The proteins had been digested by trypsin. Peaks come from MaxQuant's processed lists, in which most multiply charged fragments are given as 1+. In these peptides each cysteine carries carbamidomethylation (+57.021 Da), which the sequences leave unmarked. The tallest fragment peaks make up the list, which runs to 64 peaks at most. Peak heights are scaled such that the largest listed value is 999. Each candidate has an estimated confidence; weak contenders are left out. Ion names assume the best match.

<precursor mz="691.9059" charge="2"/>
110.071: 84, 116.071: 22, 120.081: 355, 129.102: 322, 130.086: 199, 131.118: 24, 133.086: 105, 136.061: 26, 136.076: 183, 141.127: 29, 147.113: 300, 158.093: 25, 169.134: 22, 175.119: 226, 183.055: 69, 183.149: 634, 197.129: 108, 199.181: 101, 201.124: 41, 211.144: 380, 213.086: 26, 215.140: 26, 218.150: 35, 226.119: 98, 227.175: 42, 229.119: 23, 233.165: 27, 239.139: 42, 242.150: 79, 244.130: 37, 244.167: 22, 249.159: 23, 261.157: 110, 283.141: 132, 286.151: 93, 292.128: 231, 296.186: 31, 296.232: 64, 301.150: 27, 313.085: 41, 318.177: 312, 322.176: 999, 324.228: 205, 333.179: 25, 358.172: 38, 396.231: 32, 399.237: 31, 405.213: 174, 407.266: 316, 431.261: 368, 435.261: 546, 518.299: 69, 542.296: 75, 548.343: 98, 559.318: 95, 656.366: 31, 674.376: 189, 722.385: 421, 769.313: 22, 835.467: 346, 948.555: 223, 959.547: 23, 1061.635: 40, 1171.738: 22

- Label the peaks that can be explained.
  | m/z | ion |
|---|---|
| 147.113 | y1 +K |
| 261.157 | y2 +N |
| 318.177 | y3 +G |
| 431.261 | y4 +I |
| 559.318 | y5 +Q |
| 722.385 | y6 +Y |
| 835.467 | y7 +L |
| 948.555 | y8 +L |
| 1061.635 | y9 +L |
| 322.176 | b3 +(-17.03)-QLP |
| 435.261 | b4 +L |
| 548.343 | b5 +L |
| 129.102 | y1-18 |
| 130.086 | y1-17 |
| 244.130 | y2-17 |
| 301.150 | y3-17 |
| 542.296 | y5-17 |
| 197.129 | a2 |
| 407.266 | a4 |
| 183.149 | int(LP-28) |
| 199.181 | int(LL-28) |
| 211.144 | int(LP) |
| 227.175 | int(LL) |
| 242.150 | int(QI) |
| 292.128 | int(YQ) |
| 324.228 | int(LPL) |
| 405.213 | int(LYQ) |
| 518.299 | int(LLYQ) |
| 136.076 | Imm-Y |

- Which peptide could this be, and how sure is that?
  (-17.03)-QLPLLLYQIGNK (99%)

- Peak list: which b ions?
  b3, b4 and b5.